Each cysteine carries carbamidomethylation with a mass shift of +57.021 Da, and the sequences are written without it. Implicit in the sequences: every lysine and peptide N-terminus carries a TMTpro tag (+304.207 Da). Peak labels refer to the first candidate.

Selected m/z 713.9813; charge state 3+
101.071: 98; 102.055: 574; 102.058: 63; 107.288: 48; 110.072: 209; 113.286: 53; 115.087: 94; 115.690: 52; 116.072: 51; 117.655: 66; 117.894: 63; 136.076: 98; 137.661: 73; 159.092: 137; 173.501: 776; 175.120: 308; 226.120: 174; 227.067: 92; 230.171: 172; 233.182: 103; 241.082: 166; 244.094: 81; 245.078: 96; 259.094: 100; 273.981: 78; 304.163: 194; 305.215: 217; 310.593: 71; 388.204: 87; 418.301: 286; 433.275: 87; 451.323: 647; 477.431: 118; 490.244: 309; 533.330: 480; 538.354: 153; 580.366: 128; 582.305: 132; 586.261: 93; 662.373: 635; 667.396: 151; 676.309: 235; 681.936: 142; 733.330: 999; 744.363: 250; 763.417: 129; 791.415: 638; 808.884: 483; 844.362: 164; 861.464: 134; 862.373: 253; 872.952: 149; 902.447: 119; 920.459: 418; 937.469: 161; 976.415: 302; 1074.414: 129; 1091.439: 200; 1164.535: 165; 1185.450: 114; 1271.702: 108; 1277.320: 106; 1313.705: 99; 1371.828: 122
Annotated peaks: y1 at 175.120, y2 at 304.163, y3 at 490.244, y5 at 676.309, y6 at 733.330, y7 at 862.373, y8 at 976.415, y9 at 1091.439, b1 at 418.301, b2 at 533.330, b3 at 662.373, b4 at 791.415, b5 at 920.459, b7 at 1164.535, y7-H2O at 844.362, y9-NH3 at 1074.414, b5-H2O at 902.447, a4 at 763.417, int. DE-H2O at 227.067, int. EE-H2O at 241.082, int. NE at 244.094, int. DE at 245.078, int. EE at 259.094, E immonium at 102.055, W immonium at 159.092, whole tag at 305.215
Best candidate: LDEEEEDNEGGEWER, 0.99
Modified residues: only the fixed ones | Monoisotopic mass: 2138.9201 Da | Error: +0.9 ppm | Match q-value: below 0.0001 | Precursor neutral mass: 2138.922 Da | Residues whose order the peaks leave open: G11-E12

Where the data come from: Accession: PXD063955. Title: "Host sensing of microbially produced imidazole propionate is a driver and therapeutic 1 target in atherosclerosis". The origin of the sample is Mus musculus. Digestion enzyme: trypsin. Setup: Orbitrap Fusion, HCD.